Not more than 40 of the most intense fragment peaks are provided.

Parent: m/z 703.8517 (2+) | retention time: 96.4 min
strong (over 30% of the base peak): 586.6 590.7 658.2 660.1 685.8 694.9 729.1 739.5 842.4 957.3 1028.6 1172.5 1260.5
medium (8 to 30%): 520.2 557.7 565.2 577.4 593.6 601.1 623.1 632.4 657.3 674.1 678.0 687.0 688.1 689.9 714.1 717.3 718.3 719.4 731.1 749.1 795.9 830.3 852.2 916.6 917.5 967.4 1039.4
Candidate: SFGSADLAGC(+125.05)LLK
Confidence: 99%
Modifications: N-ethylmaleimide on C10
Molecular formula: C62H99N15O20S
Cleavages seen: 8 of 12
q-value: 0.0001
Order not shown by the fragments: S1-F2, G3-S4, C10-L12
Assigned peaks:
601.1,y4
658.2,y5
729.1,y6
842.4,y7
957.3,y8
1028.6,y9
1172.5,y11
586.6,y11^2
565.2,b6
678.0,b7
749.1,b8
1260.5,b12
731.1,b8-18
660.1,y12^2 or b7-18
694.9,precursor-18^2

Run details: Proteolytic enzyme: trypsin. MS2 spectra: CID, acquired on Orbitrap Fusion Lumos. Fragment tolerance: 0.5 m/z.